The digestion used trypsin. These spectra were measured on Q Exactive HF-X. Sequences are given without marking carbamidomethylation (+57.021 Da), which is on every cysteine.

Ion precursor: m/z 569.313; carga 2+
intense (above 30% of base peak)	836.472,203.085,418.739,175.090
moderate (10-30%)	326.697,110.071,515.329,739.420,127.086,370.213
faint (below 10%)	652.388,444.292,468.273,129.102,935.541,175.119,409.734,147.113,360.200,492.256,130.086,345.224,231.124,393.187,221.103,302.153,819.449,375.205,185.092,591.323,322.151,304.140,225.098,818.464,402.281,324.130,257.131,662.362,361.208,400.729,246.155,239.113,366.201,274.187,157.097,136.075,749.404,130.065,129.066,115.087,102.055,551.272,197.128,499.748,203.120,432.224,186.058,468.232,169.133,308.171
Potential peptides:
1. AMVPSHAVVAR	confident, 99%
Modified residues: none | Elemental formula: C49H84N16O13S | Observed mass: 1136.611 Da | Peptide ends: one end was not made by the enzyme | Residues the ladder does not order: A1-M2
Ions assigned:
y8	836.472
b2	203.085
y8^2	418.739
a2	175.090
y6^2	326.697
imm(H)	110.071
y5	515.329
y7	739.420
y7^2	370.213
y6	652.388
y4	444.292
y9^2	468.273
y9	935.541
y1	175.119
y8-18^2	409.734
internal PSHAV	492.256
y3	345.224
internal PSHA	393.187
b3	302.153
y8-17	819.449
internal PS	185.092
internal PSHAVV	591.323
internal PSH	322.151
internal PSH-18	304.140
internal SH	225.098
y8-18	818.464
y7-18^2	361.208
y2	246.155
internal PS-28	157.097
internal VP	197.128
internal VP-28	169.133
internal HAV	308.171